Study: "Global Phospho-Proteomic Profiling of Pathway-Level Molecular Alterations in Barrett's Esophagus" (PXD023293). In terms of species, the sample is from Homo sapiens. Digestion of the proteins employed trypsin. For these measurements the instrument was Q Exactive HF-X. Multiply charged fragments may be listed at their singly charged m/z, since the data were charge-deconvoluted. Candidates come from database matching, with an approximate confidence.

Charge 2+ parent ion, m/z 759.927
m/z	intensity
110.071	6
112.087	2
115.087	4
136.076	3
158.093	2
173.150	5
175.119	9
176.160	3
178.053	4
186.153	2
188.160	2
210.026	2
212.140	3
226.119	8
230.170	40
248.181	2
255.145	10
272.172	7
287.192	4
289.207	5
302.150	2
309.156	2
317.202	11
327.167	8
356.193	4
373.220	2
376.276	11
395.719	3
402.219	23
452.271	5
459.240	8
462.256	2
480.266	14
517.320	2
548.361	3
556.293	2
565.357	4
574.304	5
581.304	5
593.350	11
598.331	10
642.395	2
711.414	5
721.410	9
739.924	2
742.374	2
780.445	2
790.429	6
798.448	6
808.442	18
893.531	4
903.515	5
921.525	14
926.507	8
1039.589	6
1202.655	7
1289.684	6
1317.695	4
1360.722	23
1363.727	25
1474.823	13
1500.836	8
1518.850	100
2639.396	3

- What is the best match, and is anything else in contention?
  [+229.1629]-SYIQSLPQTPR - 99%

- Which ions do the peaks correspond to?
  imm(R-17) 112.087
imm(Y) 136.076
y1-17 158.093
y1 175.119
whole tag 230.170
y2-17 255.145
y2 272.172
a1 289.207
internal PQT-18 309.156
b1 317.202
internal PQT 327.167
y3-17 356.193
y3 373.220
a2 452.271
b2-18 462.256
b2 480.266
a3 565.357
y5-17 581.304
b3 593.350
y5 598.331
y6 711.414
b4 721.410
a5 780.445
b5-18 790.429
y7 798.448
b5 808.442
a6 893.531
b6-18 903.515
b6 921.525
y8 926.507
y9 1039.589
y10 1202.655
p 1518.850

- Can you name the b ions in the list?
  b1, b2, b3, b4, b5 and b6.

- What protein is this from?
  Mitogen-activated protein kinase 13 (MAPK13, O15264), residues 257 to 267.

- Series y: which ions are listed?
  y1, y2, y3, y5, y6, y7, y8, y9 and y10.